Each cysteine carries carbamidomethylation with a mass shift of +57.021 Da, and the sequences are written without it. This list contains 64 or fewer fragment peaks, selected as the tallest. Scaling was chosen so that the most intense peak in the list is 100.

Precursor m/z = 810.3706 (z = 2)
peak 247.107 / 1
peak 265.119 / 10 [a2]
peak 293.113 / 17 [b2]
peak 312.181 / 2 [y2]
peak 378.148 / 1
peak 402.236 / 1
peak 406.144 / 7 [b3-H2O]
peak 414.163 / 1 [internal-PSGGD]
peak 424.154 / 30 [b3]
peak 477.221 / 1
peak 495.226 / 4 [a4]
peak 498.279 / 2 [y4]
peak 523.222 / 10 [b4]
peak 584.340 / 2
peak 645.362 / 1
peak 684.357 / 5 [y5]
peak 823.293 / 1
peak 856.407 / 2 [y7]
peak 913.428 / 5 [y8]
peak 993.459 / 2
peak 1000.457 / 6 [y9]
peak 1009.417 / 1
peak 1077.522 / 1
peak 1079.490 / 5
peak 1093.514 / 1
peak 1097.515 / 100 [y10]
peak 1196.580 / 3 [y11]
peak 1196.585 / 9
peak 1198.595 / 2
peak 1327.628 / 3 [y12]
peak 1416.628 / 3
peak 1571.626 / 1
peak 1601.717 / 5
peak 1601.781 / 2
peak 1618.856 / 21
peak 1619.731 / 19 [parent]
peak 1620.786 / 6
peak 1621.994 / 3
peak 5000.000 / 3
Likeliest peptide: EYMVPSGGDWSVHR [0.99]
Precursor error: +4.2 ppm | Matched intensity: 75% | Observed mass: 1618.727 Da

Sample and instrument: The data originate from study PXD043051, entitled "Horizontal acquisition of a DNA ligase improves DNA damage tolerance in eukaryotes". Organism: Adineta vaga. Recorded for this sample: material: whole animal soluble protein extract. The proteins had been digested by trypsin. Measured on timsTOF Pro.